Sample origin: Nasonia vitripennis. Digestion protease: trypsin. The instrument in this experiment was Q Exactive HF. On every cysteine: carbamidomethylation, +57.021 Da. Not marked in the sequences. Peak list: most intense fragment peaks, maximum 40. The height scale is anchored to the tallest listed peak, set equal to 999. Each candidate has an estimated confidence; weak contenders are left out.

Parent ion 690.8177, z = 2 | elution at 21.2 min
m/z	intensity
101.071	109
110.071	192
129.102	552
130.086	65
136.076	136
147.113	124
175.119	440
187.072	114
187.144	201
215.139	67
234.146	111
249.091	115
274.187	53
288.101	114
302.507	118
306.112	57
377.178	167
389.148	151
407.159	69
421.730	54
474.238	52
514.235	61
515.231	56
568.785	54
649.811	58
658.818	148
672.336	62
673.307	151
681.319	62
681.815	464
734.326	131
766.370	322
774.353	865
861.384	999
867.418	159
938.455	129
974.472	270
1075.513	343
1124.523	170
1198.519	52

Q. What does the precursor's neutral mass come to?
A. The m/z less the proton mass (1.00728), all multiplied by 2, is 1379.621 Da.

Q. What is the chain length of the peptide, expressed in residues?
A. Number of residues: 12.

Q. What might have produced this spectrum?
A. GTM[Oxidation]TLSPYHSDR
Est. probability: 0.99

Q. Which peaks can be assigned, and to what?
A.
175.119,y1
377.178,y3
514.235,y4
774.353,y6
861.384,y7
974.472,y8
1075.513,y9
306.112,b3
407.159,b4
288.101,b3-18
389.148,b4-18
658.818,parent-64(2+)
681.815,parent-18(2+)
187.144,int. TL-28
215.139,int. TL
249.091,int. TM[Oxidation]
110.071,imm. H
136.076,imm. Y

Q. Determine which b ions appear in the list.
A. b3 and b4.

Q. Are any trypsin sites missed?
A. The peptide contains none.

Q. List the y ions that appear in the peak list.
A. y1, y3, y4, y6, y7, y8 and y9.

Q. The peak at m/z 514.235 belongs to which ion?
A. The ion y4 accounts for m/z 514.235: the last 4 residues (HSDR), charge 1+.